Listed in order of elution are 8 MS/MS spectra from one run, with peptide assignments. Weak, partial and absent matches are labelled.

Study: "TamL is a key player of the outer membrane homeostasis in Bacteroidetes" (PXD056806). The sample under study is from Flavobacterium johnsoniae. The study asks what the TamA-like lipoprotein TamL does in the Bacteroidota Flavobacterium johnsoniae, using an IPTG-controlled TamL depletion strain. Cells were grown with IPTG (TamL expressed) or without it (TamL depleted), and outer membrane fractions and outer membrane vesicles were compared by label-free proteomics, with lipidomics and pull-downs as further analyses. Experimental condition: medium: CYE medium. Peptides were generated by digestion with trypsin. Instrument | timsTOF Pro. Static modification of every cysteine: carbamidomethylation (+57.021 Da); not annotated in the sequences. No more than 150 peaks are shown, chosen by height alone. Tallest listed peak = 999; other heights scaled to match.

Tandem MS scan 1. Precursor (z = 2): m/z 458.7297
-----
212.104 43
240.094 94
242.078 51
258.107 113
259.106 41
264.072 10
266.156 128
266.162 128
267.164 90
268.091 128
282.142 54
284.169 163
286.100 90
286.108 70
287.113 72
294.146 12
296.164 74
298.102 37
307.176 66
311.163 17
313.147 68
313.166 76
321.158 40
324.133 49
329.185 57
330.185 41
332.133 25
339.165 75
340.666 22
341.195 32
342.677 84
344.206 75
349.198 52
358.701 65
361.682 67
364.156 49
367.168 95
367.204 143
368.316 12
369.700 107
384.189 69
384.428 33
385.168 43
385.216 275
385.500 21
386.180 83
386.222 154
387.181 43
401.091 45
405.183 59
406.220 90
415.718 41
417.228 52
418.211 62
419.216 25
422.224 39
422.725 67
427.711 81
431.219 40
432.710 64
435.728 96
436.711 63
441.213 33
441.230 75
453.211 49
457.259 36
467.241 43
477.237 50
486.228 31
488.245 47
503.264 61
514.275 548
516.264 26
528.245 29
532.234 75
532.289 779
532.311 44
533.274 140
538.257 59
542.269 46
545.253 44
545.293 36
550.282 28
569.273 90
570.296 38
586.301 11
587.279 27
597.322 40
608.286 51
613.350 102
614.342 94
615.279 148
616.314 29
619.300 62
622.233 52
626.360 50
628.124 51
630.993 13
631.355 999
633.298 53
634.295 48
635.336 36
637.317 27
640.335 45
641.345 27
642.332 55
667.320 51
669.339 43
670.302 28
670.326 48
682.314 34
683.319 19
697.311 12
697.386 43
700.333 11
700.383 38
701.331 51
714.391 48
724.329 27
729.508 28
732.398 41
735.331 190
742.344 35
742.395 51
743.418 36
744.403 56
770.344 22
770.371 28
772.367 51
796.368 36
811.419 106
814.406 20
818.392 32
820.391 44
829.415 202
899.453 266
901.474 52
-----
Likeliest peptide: DS(-h2o)TVFTHK [low] / D(-h2o)STVFTHK [very low] / DST(-h2o)VFTHK [very low]
Peak annotations for the first candidate:
- a3, 258.107
- b3-18, 268.091
- y2, 284.169
- b3, 286.100
- y5-18^2, 307.176
- y3-18, 367.204
- b4, 385.168
- y3, 385.216
- int(FTH), 386.180
- y3+i, 386.222
- int(FTH)+i, 387.181
- y4-18, 514.275
- b5, 532.234
- y4, 532.289
- y5-18, 613.350
- b6-18, 615.279
- y5, 631.355
- y6-18, 714.391
- y6, 732.398
- a7, 742.344
- b7, 770.344

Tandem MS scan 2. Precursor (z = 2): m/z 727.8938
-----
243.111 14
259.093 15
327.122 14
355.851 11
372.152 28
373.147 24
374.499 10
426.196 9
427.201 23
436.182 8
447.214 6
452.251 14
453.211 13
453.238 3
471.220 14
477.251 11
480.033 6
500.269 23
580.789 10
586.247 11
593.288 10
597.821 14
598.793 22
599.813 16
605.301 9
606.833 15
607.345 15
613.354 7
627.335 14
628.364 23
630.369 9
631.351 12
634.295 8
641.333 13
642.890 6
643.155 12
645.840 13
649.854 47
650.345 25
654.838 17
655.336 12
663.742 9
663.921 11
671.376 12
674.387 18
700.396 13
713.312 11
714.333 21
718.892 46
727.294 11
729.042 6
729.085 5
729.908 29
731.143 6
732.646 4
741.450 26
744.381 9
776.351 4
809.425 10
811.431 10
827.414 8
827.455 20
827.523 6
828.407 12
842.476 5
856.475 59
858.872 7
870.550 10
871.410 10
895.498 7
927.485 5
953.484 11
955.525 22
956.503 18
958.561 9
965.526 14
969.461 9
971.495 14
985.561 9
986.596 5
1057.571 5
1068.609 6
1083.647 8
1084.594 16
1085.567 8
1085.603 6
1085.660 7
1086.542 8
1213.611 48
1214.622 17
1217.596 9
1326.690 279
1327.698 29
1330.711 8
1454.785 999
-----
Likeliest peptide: no reliable match

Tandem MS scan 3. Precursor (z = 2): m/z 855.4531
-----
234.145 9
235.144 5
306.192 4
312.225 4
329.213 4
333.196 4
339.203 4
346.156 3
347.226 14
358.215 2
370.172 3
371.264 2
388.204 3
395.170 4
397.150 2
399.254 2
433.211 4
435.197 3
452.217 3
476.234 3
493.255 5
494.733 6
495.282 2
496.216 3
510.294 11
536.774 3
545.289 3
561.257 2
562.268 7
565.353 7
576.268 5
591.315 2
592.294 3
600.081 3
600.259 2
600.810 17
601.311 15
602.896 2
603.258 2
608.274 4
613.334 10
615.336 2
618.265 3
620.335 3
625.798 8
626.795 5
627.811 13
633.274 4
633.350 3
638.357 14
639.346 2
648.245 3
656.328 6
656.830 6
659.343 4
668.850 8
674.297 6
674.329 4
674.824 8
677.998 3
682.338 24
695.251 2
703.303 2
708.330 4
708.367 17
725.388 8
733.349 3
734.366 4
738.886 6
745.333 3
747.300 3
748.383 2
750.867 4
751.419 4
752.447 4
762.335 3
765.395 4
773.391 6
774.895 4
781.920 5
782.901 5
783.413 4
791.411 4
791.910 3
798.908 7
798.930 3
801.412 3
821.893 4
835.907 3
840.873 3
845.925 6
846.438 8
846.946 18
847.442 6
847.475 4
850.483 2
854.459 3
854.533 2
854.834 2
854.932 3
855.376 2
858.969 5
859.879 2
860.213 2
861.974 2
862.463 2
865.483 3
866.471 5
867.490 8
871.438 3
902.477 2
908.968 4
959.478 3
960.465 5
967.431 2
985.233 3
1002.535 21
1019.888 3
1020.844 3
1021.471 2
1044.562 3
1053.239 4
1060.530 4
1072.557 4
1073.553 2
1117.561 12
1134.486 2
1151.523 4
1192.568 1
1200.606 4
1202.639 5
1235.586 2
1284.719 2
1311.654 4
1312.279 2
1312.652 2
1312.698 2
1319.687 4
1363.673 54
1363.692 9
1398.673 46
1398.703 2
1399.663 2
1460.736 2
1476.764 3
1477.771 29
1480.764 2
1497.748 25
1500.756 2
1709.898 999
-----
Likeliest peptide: IVVSGHDHNLQYISK [high]
Formula: C76H120N22O23
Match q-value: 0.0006
Protein: Calcineurin-like phosphoesterase (SAMN05444388_102505, A0A1M5JGP1)
Protein positions: 309-323
Peak annotations:
- y2, 234.145
- b3, 312.225
- y3-18, 329.213
- y3, 347.226
- a4, 371.264
- b4, 399.254
- y4, 510.294
- b10^2, 536.774
- b11-17^2, 592.294
- b11^2, 600.810
- b11^2+i, 601.311
- y5-18, 620.335
- y10^2, 627.811
- y5, 638.357
- y11^2, 656.328
- y11^2+i, 656.830
- b12^2, 682.338
- b7, 708.367
- b13^2, 738.886
- b14-18^2, 773.391
- y14^2, 798.908
- p-18^2, 846.438
- p-17^2, 846.946
- p-17^2+i, 847.442
- y7-18, 847.475
- y7, 865.483
- b9, 959.478
- y8, 1002.535
- a10, 1044.562
- b10, 1072.557
- b10+i, 1073.553
- y9, 1117.561
- b11, 1200.606
- y11, 1311.654
- y11+i, 1312.652
- b12, 1363.673
- y12, 1398.673
- b13, 1476.764
- y13, 1497.748
- p, 1709.898

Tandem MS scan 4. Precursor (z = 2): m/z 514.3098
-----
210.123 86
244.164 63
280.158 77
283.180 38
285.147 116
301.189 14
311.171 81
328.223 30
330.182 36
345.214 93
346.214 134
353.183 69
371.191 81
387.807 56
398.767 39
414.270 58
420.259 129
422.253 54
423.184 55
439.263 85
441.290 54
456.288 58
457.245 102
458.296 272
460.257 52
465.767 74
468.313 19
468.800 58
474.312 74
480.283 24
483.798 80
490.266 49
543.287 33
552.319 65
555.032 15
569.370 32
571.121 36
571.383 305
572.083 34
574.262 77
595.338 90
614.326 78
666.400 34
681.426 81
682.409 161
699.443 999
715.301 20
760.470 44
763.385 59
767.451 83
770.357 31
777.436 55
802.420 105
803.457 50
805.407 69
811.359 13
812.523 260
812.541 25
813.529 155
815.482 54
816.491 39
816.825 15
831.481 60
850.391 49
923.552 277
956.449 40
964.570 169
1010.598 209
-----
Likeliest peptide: NTIQIITPK [high]
Formula: C46H82N12O14
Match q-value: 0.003
Protein: LysM domain-containing protein (SAMN05444388_103230, A0A1M5KVG6)
Protein positions: 171-179
Peak annotations:
- y2, 244.164
- a3, 301.189
- b3-18, 311.171
- int(IIT), 328.223
- y3, 345.214
- b4, 457.245
- y4, 458.296
- b5-18, 552.319
- y5, 571.383
- y6-18, 681.426
- y6-17, 682.409
- y6, 699.443
- y7, 812.523
- y7+i, 813.529

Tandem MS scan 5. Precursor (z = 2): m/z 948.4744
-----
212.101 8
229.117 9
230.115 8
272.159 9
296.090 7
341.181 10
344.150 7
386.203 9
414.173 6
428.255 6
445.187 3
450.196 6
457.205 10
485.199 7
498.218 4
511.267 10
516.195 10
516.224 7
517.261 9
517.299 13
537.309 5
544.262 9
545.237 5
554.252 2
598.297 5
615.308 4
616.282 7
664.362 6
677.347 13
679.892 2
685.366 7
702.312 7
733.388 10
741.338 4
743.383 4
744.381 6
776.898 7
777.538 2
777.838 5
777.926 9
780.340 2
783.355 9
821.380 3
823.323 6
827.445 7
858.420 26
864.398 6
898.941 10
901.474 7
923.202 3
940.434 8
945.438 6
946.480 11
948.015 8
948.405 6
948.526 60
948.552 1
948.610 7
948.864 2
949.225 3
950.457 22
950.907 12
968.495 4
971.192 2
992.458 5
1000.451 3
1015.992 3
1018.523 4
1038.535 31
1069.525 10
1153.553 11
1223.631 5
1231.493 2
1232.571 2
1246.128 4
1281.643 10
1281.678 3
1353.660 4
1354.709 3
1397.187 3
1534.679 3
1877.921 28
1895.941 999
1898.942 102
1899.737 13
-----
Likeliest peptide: VEDSLAKDPNYFADLAK [fairly high]
Formula: C85H130N20O29
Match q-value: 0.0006
Peak annotations:
- b2, 229.117
- b3, 344.150
- y4-18, 428.255
- y5, 517.299
- b5, 544.262
- y6, 664.362
- y13^2, 733.388
- y14^2, 776.898
- b14^2, 783.355
- b8, 858.420
- y16^2, 898.941
- y9, 1038.535
- b10, 1069.525
- y10, 1153.553
- b11, 1232.571
- y11, 1281.643
- p, 1895.941

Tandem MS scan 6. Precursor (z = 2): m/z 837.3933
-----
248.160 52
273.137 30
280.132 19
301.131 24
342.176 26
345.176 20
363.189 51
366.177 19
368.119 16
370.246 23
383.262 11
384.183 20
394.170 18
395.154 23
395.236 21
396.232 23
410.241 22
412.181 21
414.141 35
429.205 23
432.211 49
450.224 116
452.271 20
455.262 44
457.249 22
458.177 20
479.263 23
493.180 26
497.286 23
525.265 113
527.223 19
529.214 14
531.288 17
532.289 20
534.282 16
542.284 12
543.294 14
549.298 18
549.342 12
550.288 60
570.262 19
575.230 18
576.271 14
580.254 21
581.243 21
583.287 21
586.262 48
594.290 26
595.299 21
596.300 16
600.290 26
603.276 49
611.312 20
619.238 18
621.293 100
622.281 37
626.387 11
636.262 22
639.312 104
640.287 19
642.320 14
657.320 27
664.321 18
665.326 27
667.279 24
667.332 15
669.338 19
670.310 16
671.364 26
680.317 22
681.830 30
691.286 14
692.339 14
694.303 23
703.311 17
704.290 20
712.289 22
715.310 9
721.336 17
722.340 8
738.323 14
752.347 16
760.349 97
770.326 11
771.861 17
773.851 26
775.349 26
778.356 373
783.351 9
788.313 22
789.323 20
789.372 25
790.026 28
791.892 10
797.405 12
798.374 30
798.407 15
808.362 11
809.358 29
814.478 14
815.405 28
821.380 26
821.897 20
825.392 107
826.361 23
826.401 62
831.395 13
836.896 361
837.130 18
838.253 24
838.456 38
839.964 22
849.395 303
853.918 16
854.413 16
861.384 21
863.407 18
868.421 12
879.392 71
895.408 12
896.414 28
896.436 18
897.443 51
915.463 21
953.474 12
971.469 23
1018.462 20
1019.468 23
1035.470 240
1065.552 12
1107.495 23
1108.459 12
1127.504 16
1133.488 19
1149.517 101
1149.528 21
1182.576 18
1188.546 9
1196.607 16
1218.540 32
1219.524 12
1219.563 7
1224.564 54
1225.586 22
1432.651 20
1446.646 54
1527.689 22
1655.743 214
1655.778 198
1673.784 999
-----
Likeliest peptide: GGLN(-nh3)LSNWAGGDVSDTK [very low]
Peak annotations:
- y2, 248.160
- int(NW-28), 273.137
- int(NW), 301.131
- y3-18, 345.176
- y3, 363.189
- int(N(-nh3)LSN), 412.181
- y4-18, 432.211
- y4, 450.224
- b6, 525.265
- y5-18, 531.288
- y5, 549.298
- a7, 611.312
- b7-18, 621.293
- b7-17, 622.281
- b7, 639.312
- y6, 664.321
- y14-17^2, 715.310
- y7, 721.336
- y7+i, 722.340
- y8-18, 760.349
- y15-17^2, 771.861
- y8, 778.356
- b8-17, 808.362
- b8, 825.392
- b8+i, 826.401
- y9-18, 831.395
- y9, 849.395
- b9-17, 879.392
- b9, 896.436
- y10-17, 1018.462
- y10-17+i, 1019.468
- y10, 1035.470
- b12-18, 1107.495
- b12-17, 1108.459
- y11, 1149.517
- y12-18, 1218.540
- y12-17, 1219.524
- b13, 1224.564
- y14, 1446.646
- b16, 1527.689
- p, 1673.784

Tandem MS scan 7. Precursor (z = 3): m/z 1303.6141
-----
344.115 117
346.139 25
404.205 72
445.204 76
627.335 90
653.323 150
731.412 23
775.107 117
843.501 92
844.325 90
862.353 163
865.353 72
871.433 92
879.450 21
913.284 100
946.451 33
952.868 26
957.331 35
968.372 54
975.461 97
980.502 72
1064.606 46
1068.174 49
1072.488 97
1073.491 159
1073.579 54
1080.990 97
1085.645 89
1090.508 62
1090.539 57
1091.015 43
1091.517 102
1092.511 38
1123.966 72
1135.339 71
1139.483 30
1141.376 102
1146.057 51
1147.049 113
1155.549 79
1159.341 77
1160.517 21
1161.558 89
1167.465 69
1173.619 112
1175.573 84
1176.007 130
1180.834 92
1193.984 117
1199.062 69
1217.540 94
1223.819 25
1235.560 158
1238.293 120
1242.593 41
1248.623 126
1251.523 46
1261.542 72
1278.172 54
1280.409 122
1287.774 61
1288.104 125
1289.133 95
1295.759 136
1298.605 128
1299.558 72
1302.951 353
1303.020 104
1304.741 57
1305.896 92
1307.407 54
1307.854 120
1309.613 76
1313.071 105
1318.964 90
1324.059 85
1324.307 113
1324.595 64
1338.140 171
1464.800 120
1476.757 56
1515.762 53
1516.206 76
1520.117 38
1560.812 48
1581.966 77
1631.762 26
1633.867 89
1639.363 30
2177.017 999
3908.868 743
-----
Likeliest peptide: GNSSVSN(deam)SQPLYVIDGIPMLNSGSGQPNDTFGSLAGGNR [very low] / GNSSVSNSQ(deam)PLYVIDGIPMLNSGSGQPNDTFGSLAGGNR [very low]
Peak annotations for the first candidate:
- b4, 346.139
- b5, 445.204
- y13^2, 653.323
- b9, 862.353
- b11, 1072.488
- b12-18, 1217.540
- b12, 1235.560
- y30-17^2, 1515.762
- y32^2, 1631.762
- y22, 2177.017

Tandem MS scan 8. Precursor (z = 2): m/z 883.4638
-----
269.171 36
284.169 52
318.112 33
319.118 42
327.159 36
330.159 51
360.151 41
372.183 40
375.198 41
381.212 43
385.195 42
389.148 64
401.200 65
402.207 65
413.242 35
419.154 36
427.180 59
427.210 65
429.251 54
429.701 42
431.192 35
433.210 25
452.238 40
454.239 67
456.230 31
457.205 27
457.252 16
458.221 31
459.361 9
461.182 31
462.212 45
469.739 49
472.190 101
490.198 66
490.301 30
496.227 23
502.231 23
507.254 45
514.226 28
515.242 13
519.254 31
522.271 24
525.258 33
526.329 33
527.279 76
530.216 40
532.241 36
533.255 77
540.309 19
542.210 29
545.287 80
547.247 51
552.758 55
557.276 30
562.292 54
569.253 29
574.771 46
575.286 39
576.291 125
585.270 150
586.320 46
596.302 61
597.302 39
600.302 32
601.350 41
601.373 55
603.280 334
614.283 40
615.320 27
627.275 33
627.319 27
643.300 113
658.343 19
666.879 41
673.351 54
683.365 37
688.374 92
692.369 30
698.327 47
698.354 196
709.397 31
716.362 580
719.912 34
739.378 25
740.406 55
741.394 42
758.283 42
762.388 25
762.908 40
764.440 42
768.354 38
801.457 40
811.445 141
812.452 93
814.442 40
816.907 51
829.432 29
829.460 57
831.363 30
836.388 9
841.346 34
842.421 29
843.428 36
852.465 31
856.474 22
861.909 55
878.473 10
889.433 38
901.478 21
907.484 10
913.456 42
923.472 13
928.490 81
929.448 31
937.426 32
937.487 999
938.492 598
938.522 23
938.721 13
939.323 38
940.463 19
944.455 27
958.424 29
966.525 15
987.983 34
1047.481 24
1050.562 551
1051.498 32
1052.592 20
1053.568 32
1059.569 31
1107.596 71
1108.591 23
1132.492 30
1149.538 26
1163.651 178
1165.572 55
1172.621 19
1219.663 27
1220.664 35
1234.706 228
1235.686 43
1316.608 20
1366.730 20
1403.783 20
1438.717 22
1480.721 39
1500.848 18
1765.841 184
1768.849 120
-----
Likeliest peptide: ATIDMAIIPMLAGSSFK [high]
Formula: C79H132N18O23S2
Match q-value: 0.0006
Protein: Elongation factor G (fusA, A0A1M5L9A9)
Protein positions: 260-276
Peak annotations:
- int(DMA), 318.112
- y3, 381.212
- b4, 401.200
- int(MAII), 429.251
- int(IDMA), 431.192
- y5-18, 507.254
- b5-18, 514.226
- y5, 525.258
- b5, 532.241
- int(PMLAGS), 557.276
- a6, 575.286
- b6-18, 585.270
- y6, 596.302
- y6+i, 597.302
- b6, 603.280
- y13^2, 683.365
- y7-17, 692.369
- b7-18, 698.354
- y7, 709.397
- b7, 716.362
- a8, 801.457
- b8-18, 811.445
- b8-18+i, 812.452
- b8, 829.460
- y9, 937.487
- y9+i, 938.492
- y10, 1050.562
- y11, 1163.651
- y12, 1234.706